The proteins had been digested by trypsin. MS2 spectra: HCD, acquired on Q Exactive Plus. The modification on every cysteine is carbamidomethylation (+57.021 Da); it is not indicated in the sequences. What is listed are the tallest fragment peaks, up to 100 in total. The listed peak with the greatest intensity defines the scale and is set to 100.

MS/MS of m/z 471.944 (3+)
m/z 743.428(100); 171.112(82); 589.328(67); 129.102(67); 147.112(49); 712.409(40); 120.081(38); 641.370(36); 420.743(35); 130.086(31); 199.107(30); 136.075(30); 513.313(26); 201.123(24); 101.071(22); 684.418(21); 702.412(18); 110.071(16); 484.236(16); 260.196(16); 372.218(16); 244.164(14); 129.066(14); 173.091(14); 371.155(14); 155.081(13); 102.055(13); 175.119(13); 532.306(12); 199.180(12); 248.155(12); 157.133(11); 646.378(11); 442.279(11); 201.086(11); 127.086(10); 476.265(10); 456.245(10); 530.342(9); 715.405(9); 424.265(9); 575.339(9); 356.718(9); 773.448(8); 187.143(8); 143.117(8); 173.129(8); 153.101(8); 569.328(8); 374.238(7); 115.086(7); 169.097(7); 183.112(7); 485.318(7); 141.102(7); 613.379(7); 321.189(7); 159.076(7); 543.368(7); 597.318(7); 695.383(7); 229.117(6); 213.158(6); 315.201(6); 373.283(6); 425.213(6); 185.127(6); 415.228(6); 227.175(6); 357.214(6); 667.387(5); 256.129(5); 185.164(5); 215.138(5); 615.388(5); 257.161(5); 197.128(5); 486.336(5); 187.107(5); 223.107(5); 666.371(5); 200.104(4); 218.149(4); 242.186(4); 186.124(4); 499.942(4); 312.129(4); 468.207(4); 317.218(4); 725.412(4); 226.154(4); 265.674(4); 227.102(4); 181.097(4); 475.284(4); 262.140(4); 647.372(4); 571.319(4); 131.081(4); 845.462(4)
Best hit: RAITAQALGGTGGLK
Confidence in the match: 0.99
Lower-ranked matches: n/a
Mods: none
Molecular formula: C60H108N20O19
Calculated monoisotopic mass: 1412.8100 Da
Explained intensity: 38%
Bond coverage: 11 of 14
Precursor neutral mass: 1412.810 Da
Peak identities:
101.071,imm Q
129.102,y1-H2O
130.086,y1-NH3
147.112,y1
242.186,y2-H2O
248.155,b5-H2O++
257.161,b5++
260.196,y2
317.218,y3
321.189,b6++
357.214,y4-NH3
374.238,y4
424.265,b4-H2O
442.279,b4
475.284,y5
485.318,a5
513.313,b5
532.306,y6
571.319,y7-H2O
589.328,y7
613.379,a6
641.370,b6
684.418,a7
695.383,b7-NH3
702.412,y8
712.409,b7
773.448,y9